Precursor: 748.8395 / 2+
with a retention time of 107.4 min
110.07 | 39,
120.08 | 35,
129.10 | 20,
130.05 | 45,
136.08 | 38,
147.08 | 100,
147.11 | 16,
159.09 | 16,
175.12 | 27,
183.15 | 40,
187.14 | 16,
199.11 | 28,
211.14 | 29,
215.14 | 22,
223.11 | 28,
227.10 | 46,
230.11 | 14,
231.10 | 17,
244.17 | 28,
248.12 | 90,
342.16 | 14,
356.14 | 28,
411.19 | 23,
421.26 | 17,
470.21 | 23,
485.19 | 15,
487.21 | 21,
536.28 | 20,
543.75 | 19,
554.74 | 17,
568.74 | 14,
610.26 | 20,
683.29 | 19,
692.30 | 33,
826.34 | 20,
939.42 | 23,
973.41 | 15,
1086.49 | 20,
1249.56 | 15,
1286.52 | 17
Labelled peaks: y1 147.08; y2 248.12; y10 1286.52; y11^2 692.30; b2 211.14; b8 939.42; b8^2 470.21; b9 1086.49; b9^2 543.75; b10 1249.56; y1-NH3 130.05; y2-H2O 230.11; y2-NH3 231.10; y11-H2O^2 683.29; a2 183.15; internal PE-CO 199.11; internal PE 227.10; internal FGH 342.16; internal PEE 356.14; internal PEEE 485.19; imm. H 110.07; imm. F 120.08; imm. Y 136.08
Peptide call: LPEEEFGHFYTQ 0.99
Modified residues: none | Molecular formula: C70H93N15O22 | Calculated mass: 1495.6620 Da | Intensity explained: 69% | Backbone bonds with an ion: 6 of 11 | Measured neutral mass: 1495.664 Da | Residues whose order the peaks leave open: E3-H8

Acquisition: Organism: Homo sapiens. Fragmentation mode: HCD.